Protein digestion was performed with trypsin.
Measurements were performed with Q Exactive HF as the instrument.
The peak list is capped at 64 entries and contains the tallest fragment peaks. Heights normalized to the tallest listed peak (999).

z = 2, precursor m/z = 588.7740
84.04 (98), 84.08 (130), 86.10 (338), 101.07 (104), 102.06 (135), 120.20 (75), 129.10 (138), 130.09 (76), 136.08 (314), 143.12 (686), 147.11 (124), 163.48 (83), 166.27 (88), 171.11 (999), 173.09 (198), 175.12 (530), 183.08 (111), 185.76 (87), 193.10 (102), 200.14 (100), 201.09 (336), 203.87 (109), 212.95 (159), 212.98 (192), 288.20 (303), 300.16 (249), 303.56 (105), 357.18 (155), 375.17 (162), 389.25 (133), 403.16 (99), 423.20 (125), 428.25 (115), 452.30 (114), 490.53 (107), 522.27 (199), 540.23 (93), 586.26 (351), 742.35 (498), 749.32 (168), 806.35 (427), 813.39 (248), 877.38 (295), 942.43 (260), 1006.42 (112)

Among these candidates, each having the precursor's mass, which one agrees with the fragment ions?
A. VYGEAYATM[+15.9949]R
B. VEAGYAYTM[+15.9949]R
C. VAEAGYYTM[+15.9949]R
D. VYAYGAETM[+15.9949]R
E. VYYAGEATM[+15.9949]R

C, peptide VAEAGYYTM[+15.9949]R. Number of matched b and y ions: 2 for A, 6 for B, 10 for C, 2 for D and 2 for E.

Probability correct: 0.99
Annotated peaks: 84.04 imm E-H2O; 102.06 imm E; 136.08 imm Y; 143.12 a2; 171.11 b2; 173.09 internal-AE-CO; 175.12 y1; 183.08 internal-AE-H2O; 201.09 internal-AE; 300.16 b3; 375.17 y5^2; 423.20 y3; 522.27 y4-CH4SO; 586.26 y4; 742.35 y6-CH4SO; 749.32 y5; 806.35 y6; 813.39 y7-CH4SO; 877.38 y7; 942.43 y8-CH4SO; 1006.42 y8